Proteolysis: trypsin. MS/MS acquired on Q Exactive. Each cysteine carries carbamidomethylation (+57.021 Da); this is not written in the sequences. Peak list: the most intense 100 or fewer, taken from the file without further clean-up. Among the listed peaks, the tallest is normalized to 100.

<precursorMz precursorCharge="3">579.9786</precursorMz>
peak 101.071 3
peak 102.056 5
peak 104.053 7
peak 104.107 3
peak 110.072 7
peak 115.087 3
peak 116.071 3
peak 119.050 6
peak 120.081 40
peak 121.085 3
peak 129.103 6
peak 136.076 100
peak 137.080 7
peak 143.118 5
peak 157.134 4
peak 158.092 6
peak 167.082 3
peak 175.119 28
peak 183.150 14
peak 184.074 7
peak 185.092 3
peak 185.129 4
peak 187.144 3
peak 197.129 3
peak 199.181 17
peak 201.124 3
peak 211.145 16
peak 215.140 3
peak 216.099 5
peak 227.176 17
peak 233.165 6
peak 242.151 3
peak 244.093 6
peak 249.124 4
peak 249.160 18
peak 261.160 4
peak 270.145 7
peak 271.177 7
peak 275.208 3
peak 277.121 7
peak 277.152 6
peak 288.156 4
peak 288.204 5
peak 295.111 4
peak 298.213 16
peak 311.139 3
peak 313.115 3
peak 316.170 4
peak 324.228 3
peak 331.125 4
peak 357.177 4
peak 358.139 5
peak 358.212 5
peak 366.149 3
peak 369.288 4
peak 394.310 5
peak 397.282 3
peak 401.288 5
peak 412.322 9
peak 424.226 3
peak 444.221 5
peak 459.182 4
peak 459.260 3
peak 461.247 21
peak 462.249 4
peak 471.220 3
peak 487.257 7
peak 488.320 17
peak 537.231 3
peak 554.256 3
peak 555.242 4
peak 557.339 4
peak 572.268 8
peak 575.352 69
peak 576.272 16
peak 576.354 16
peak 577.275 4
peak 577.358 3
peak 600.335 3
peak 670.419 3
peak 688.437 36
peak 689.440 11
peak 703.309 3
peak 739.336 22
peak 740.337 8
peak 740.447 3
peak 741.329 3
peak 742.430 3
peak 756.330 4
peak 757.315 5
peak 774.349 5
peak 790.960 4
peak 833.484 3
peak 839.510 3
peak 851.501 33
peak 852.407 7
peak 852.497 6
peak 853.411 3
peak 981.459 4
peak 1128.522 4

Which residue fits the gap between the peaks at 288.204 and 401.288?
Peak-to-peak difference 113.084; matches leucine or isoleucine (L/I), residue mass 113.084.

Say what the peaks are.
y_1 +R 175.12
y_2 +I 288.20
y_3 +L 401.29
y_4 +S 488.32
y_5 +S 575.35
y_6 +L 688.44
y_7 +Y 851.50
b_2 +TN 216.10
b_3 +D 331.13
b_4 +Q 459.18
b_5 +L 572.27
b_6 +M 703.31
b_7 +A 774.35
y_1-NH3 158.09
y_2-NH3 271.18
y_5-H2O 557.34
y_6-H2O 670.42
y_7-H2O 833.48
b_3-H2O 313.12
b_5-H2O 554.26
b_5-NH3 555.24
b_7-H2O 756.33
b_7-NH3 757.32
internal AI-CO 157.13
internal AI 185.13
internal LI-CO 199.18
internal LS 201.12
internal LI 227.18
internal QL 242.15
internal DQ 244.09
internal LSS-H2O 270.15
internal LSS 288.16
internal LMA 316.17
internal DQL 357.18
internal NDQ 358.14
internal NDQL 471.22
immonium Q 101.07
immonium M 104.05
immonium Y 136.08
immonium Y isotope 137.08
y_5 isotope 576.35
y_5 2nd isotope 577.36
y_6 isotope 689.44
y_7 isotope 852.50

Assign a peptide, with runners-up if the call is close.
1. TNDQLMAIYLSSLIR	very strong

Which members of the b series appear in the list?
b2, b3, b4, b5, b6 and b7.